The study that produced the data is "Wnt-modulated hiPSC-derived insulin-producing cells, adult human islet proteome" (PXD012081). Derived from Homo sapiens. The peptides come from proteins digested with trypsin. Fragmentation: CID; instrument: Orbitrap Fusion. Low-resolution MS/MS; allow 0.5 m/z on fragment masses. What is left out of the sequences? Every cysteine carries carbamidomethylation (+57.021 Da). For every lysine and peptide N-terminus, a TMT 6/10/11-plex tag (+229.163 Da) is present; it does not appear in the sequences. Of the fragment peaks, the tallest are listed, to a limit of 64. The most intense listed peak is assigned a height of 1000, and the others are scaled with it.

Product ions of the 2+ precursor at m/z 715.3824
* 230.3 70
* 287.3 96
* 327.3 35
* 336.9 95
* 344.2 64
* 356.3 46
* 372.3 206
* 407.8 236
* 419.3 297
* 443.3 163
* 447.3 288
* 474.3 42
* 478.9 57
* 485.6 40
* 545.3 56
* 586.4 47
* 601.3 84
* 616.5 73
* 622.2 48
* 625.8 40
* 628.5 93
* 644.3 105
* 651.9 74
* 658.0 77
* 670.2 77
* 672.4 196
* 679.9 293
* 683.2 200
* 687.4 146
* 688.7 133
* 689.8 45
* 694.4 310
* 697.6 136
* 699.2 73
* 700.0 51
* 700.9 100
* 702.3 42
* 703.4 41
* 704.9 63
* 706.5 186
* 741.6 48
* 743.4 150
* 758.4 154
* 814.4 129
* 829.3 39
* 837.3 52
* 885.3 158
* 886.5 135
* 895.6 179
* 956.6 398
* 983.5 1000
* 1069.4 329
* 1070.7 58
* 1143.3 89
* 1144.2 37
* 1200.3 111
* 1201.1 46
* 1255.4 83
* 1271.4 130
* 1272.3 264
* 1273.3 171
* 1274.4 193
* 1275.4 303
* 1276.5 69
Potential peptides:
  GCPGAAAAALWR (99%)
Modified residues: only the fixed ones
Molecular formula: C60[13C]4H101N18[15N]O16S
Cleavages seen: 9 of 11
Protein's organism: Homo sapiens
Measured neutral mass: 1428.750 Da
Fragment ions: b1 287.3 | a2 419.3 | b2 447.3 | y3 474.3 | y4 545.3 | b4 601.3 | y5 616.5 | a5 644.3 | b5 672.4 | y6 687.4 | precursor-H2O^2+ 706.5 | b6 743.4 | y7 758.4 | b7 814.4 | y9 886.5 | b9 956.6 | y10 983.5